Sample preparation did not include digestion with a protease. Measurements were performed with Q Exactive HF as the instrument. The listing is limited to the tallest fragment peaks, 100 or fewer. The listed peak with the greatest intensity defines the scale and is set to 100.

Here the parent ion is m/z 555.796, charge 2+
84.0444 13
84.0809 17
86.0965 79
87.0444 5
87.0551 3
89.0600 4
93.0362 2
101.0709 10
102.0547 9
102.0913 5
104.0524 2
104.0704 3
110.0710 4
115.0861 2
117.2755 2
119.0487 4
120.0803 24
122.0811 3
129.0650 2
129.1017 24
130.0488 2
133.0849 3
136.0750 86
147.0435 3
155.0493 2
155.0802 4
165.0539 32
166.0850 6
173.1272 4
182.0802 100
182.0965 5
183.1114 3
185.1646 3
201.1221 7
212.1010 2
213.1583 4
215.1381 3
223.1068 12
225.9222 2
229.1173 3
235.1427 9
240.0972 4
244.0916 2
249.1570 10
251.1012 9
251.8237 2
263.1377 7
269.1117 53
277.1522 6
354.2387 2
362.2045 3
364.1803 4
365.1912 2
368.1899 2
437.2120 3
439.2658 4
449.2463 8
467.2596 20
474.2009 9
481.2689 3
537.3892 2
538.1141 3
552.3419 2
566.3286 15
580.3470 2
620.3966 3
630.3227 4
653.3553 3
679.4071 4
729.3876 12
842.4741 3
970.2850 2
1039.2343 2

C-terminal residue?
Tyrosine, written Y.

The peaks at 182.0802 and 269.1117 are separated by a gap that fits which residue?
gap=87.0315; residue=serine (S); residue mass=87.0320

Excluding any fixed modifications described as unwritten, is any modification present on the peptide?
Yes, cyclisation to pyroglutamate on the N-terminus.

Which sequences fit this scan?
[Gln->pyro-Glu]-QQKVVYLSY (confidence 99%)

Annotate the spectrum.
a1 84.0444, imm. K-NH3 84.0809, imm. L/I 86.0965, imm. Q 101.0709, imm. Y 136.0750, internal LS-CO 173.1272, y1 182.0802, internal LS-H2O 183.1114, internal LS 201.1221, a2 212.1010, internal VY-CO 235.1427, b2 240.0972, internal YL-CO 249.1570, y2-H2O 251.1012, internal VY 263.1377, y2 269.1117, internal YL 277.1522, internal VVY 362.2045, y3-H2O 364.1803, b3 368.1899, a4 439.2658, b4-H2O 449.2463, b4 467.2596, b5 566.3286, b6 729.3876, b7 842.4741

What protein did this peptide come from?
Macrosialin (CD68, P34810), residues 232 to 240.

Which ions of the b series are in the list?
b2, b3, b4, b5, b6 and b7.

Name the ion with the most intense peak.
Identity of m/z 182.0802: y1 - the last residue (Y), charge 1+.